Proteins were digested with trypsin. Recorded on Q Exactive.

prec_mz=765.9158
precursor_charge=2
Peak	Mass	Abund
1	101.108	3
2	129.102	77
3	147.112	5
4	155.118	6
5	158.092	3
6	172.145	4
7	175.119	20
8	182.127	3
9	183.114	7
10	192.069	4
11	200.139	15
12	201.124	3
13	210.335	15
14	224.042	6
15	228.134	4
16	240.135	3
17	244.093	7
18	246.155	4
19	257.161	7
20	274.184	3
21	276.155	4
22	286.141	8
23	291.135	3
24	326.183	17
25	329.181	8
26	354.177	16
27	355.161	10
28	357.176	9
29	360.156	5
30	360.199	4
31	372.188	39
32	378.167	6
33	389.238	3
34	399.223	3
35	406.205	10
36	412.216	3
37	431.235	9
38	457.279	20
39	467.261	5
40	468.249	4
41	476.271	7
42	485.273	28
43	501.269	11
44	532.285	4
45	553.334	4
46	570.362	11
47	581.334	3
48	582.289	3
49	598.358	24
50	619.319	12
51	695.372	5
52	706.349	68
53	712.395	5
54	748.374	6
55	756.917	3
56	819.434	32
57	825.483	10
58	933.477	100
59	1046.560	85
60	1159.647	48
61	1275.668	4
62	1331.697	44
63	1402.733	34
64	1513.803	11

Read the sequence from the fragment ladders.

At charge 2+, a precursor m/z of 765.9158 gives a neutral mass of 1529.817 Da.

y-ion ladder, read starting at the C-terminus, from H2O plus a proton (19.018):
y1 175.119: +156.101 = R
y3 360.199: +185.080 = a mass that would fit A + N, or G + Q
y4 431.235: +71.036 = A
y5 532.285: +101.050 = T
y6 619.319: +87.034 = S
y7 706.349: +87.030 = S
y8 819.434: +113.085 = L/I
y9 933.477: +114.043 = N
y10 1046.560: +113.083 = L/I
y11 1159.647: +113.087 = L/I
y13 1331.697: +172.050 = a mass that would fit D + G
y14 1402.733: +71.036 = A
The gap from the last y ion to the whole peptide (MH+) is 128.09, which corresponds to K

For the b series, read from the N-terminus and start from a proton (1.007):
b2 200.139: +199.132 = a mass that would fit A + K
b3 257.161: +57.022 = G
b4 372.188: +115.027 = D
b5 485.273: +113.085 = L/I
b6 598.358: +113.085 = L/I
b7 712.395: +114.037 = N
b8 825.483: +113.088 = L/I

Combined: KAGDLLNLSSTA<gap 185.080>R. These steps give only the mass of each gap. Any L could be I.

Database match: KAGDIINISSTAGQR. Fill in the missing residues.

- GQ: calculated 185.080, observed 185.080
The whole peptide comes to 1529.816 Da, against 1529.817 measured.

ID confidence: 0.99
Fragment assignments: 101.108 [a1], 158.092 [y1-NH3], 172.145 [a2], 175.119 [y1], 182.127 [b2-H2O], 183.114 [b2-NH3], 200.139 [b2], 201.124 [int IS], 228.134 [int IN], 240.135 [b3-NH3], 244.093 [int AGD], 257.161 [b3], 286.141 [int GDI], 354.177 [b4-H2O], 355.161 [b4-NH3], 357.176 [int AGDI], 360.199 [y3], 372.188 [b4], 399.223 [int GDII], 431.235 [y4], 457.279 [a5], 467.261 [b5-H2O], 468.249 [b5-NH3], 485.273 [b5], 532.285 [y5], 570.362 [a6], 581.334 [b6-NH3], 598.358 [b6], 619.319 [y6], 695.372 [b7-NH3], 706.349 [y7], 712.395 [b7], 756.917 [prec-H2O++], 819.434 [y8], 825.483 [b8], 933.477 [y9], 1046.560 [y10], 1159.647 [y11], 1331.697 [y13], 1402.733 [y14]